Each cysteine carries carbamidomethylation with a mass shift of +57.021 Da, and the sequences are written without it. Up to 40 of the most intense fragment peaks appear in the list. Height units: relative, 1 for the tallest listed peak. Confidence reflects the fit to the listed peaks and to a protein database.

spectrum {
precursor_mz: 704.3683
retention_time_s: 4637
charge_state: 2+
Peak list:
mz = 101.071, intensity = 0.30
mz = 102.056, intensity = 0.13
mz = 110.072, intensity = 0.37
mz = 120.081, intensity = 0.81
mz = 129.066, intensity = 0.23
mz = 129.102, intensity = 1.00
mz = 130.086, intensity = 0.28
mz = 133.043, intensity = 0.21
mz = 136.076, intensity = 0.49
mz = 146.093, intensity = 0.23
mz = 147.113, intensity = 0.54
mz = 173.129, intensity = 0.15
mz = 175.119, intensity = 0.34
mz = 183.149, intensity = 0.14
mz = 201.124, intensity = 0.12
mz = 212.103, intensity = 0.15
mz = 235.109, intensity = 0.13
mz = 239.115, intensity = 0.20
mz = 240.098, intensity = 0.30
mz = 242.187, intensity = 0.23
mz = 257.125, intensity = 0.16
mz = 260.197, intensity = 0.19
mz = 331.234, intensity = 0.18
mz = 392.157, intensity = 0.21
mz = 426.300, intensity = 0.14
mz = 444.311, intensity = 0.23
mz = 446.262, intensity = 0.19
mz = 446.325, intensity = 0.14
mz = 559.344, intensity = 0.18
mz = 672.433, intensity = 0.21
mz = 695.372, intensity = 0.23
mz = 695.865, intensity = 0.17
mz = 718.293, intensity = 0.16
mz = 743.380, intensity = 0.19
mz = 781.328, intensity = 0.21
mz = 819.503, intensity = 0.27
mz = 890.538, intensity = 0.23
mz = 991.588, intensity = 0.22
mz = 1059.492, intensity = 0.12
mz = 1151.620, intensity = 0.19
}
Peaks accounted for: y1 +K = 147.11; y2 +L = 260.20; y3 +A = 331.23; y4 +D = 446.26; y5 +L = 559.34; y6 +L = 672.43; y7 +F = 819.50; y8 +A = 890.54; y9 +T = 991.59; y10 +C = 1151.62; b2 +QQ = 257.13; y1-18 = 129.10; y1-17 = 130.09; y2-18 = 242.19; b2-18 = 239.12; b2-17 = 240.10; b6-18 = 718.29; b9-18 = 1059.49; a1 = 101.07; precursor-18^2 = 695.37; precursor-17^2 = 695.87; imm(F) = 120.08; imm(C(cam)) = 133.04
Best hit: QQCTAFLLDALK
Certainty: 0.99
Molecular formula: C62H102N16O19S
Explained intensity: 65%
Bond coverage: 10 of 11
Observed mass: 1406.722 Da

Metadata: In terms of species, the sample is from Homo sapiens. Peptides were fragmented with HCD.